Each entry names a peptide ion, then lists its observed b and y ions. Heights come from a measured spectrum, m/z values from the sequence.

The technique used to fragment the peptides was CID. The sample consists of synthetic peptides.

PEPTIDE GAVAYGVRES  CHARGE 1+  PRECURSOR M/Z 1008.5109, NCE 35
- 299.1714;22 "b4"
- 391.1936;81 "y3"
- 462.2347;70 "b5"
- 490.2620;76 "y4"
- 519.2562;135 "b6"
- 547.2834;126 "y5"
- 618.3246;111 "b7"
- 710.3468;141 "y6"
- 774.4257;870 "b8"
- 781.3839;126 "y7"
- 880.4523;71 "y8"
- 903.4683;1000 "b9"
- 951.4894;35 "y9"

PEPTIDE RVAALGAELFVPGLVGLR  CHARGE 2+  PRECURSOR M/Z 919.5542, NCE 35
- 288.2030;8 "y2"
- 327.2139;22 "b3"
- 345.2245;47 "y3"
- 398.2510;24 "b4"
- 441.2638;22 "b9++"
- 444.2929;42 "y4"
- 479.2976;4 "y9++"
- 511.3351;57 "b5"
- 557.3770;31 "y5"
- 564.3322;17 "b11++"
- 568.3566;48 "b6"
- 600.3610;5 "y11++"
- 614.3984;28 "y6"
- 639.3937;71 "b7"
- 641.3693;33 "b13++"
- 664.3903;7 "y13++"
- 697.9114;25 "b14++"
- 711.4512;394 "y7"
- 747.4456;24 "b15++"
- 756.4509;34 "y15++"
- 768.4363;502 "b8"
- 810.5196;176 "y8"
- 832.4984;28 "b17++"
- 841.5036;13 "y17++"
- 881.5203;188 "b9"
- 957.5880;267 "y9"
- 1028.5887;299 "b10"
- 1070.6721;717 "y10"
- 1127.6571;1000 "b11"
- 1199.7147;118 "y11"
- 1224.7100;9 "b12"
- 1270.7518;112 "y12"
- 1281.7313;75 "b13"
- 1327.7732;332 "y13"
- 1394.8154;146 "b14"
- 1440.8573;124 "y14"
- 1493.8839;174 "b15"
- 1511.8944;81 "y15"
- 1550.9053;96 "b16"
- 1582.9315;154 "y16"
- 1663.9894;210 "b17"
- 1682.0000;259 "y17"

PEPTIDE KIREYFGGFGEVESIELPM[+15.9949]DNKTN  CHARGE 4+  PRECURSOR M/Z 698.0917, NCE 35
- 234.1084;9 "y2"
- 242.1863;3 "b2"
- 264.1686;1 "b4++"
- 279.8254;1 "b6+++"
- 296.1403;1 "y5++"
- 317.8398;2 "b8+++"
- 362.2034;10 "y3"
- 369.6580;3 "y6++"
- 385.8697;9 "b10+++"
- 398.2874;3 "b3"
- 418.1844;157 "y7++"
- 474.7264;110 "y8++"
- 476.2463;21 "y4"
- 476.2560;21 "b8++"
- 504.9209;12 "b13+++"
- 527.3300;4 "b4"
- 533.9316;34 "b14+++"
- 539.2477;17 "y9++"
- 549.7902;11 "b9++"
- 571.6263;74 "b15+++"
- 578.3009;11 "b10++"
- 591.2733;26 "y5"
- 595.7897;10 "y10++"
- 614.6404;412 "b16+++"
- 639.3057;14 "y11++"
- 642.8222;28 "b11++"
- 652.3351;335 "b17+++"
- 684.6861;27 "b18+++"
- 733.6979;21 "b19+++"
- 738.3087;17 "y6"
- 753.3613;8 "y13++"
- 756.8777;124 "b13++"
- 800.3937;215 "b14++"
- 810.0545;53 "b21+++"
- 835.3615;317 "y7"
- 837.4617;57 "b6"
- 850.0602;24 "y22+++"
- 852.7528;198 "b22+++"
- 856.9358;198 "b15++"
- 886.4354;392 "b23+++"
- 894.4832;4 "b7"
- 919.9275;2 "y16++"
- 921.4570;1000 "b16++"
- 948.4382;49 "y17++"
- 948.4455;49 "y8"
- 951.5047;9 "b8"
- 977.9991;602 "b17++"
- 1026.5255;3 "b18++"
- 1050.4832;1 "y19++"
- 1077.4882;26 "y9"
- 1098.5731;1 "b9"
- 1100.0432;7 "b19++"
- 1155.5946;2 "b10"
- 1157.5566;4 "b20++"
- 1190.5721;2 "y10"
- 1196.5361;1 "y21++"
- 1214.5781;17 "b21++"
- 1274.5867;1 "y22++"
- 1277.6042;2 "y11"
- 1284.6372;1 "b11"

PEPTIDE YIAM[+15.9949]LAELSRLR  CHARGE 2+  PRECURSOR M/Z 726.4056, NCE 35
- 277.1547;67 "b2"
- 288.2030;49 "y2"
- 348.1918;46 "b3"
- 387.2350;12 "y6++"
- 422.7536;19 "y7++"
- 444.3041;30 "y3"
- 479.2956;56 "y8++"
- 495.2272;30 "b4"
- 531.3362;49 "y4"
- 582.8077;28 "b10++"
- 588.3319;51 "y10++"
- 608.3112;32 "b5"
- 639.3497;13 "b11++"
- 644.4202;1000 "y5"
- 644.8739;1000 "y11++"
- 679.3484;80 "b6"
- 773.4628;55 "y6"
- 808.3909;53 "b7"
- 844.4999;42 "y7"
- 921.4750;29 "b8"
- 957.5840;31 "y8"
- 1008.5070;9 "b9"
- 1104.6194;3 "y9"
- 1164.6082;49 "b10"
- 1175.6565;5 "y10"
- 1277.6923;132 "b11"

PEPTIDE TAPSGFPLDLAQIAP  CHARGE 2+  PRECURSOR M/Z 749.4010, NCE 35
- 270.1448;1 "b3"
- 300.1918;23 "y3"
- 357.1768;7 "b4"
- 414.1983;14 "b5"
- 428.2504;53 "y4"
- 499.2875;36 "y5"
- 561.2667;566 "b6"
- 612.3715;68 "y6"
- 658.3195;45 "b7"
- 727.3985;100 "y7"
- 771.4036;89 "b8"
- 840.4825;11 "y8"
- 886.4305;69 "b9"
- 937.5353;573 "y9"
- 999.5146;141 "b10"
- 1070.5516;165 "b11"
- 1084.6038;18 "y10"
- 1141.6252;37 "y11"
- 1198.6102;294 "b12"
- 1228.6572;2 "y12"
- 1311.6943;573 "b13"
- 1325.7100;11 "y13"
- 1382.7314;1000 "b14"

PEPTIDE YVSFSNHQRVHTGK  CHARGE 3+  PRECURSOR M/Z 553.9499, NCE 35
- 204.1343;1 "y2"
- 221.6241;1 "y4++"
- 263.1390;54 "b2"
- 305.1819;4 "y3"
- 349.2088;1 "y6++"
- 350.1711;7 "b3"
- 413.2381;3 "y7++"
- 418.1903;1 "b7++"
- 442.2408;1 "y4"
- 481.7676;5 "y8++"
- 482.2196;5 "b8++"
- 497.2395;2 "b4"
- 538.7891;11 "y9++"
- 541.3093;1 "y5"
- 582.3051;33 "y10++"
- 584.2715;1 "b5"
- 609.8044;1 "b10++"
- 655.8392;55 "y11++"
- 678.3338;10 "b11++"
- 697.4104;1 "y6"
- 698.3144;2 "b6"
- 699.3553;1000 "y12++"
- 728.8577;3 "b12++"
- 748.8895;44 "y13++"
- 757.3684;14 "b13++"
- 825.4689;1 "y7"
- 835.3734;2 "b7"
- 962.5279;1 "y8"
- 963.4319;1 "b8"
- 1076.5708;1 "y9"
- 1163.6028;1 "y10"
- 1218.6014;1 "b10"

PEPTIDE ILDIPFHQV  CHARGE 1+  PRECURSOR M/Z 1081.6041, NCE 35
- 342.2024;9 "b3"
- 383.2037;171 "y3"
- 455.2864;4 "b4"
- 530.2722;26 "y4"
- 552.3392;6 "b5"
- 627.3250;1000 "y5"
- 699.4076;11 "b6"
- 740.4090;616 "y6"
- 836.4665;305 "b7"
- 855.4359;94 "y7"
- 964.5251;491 "b8"
- 968.5200;16 "y8"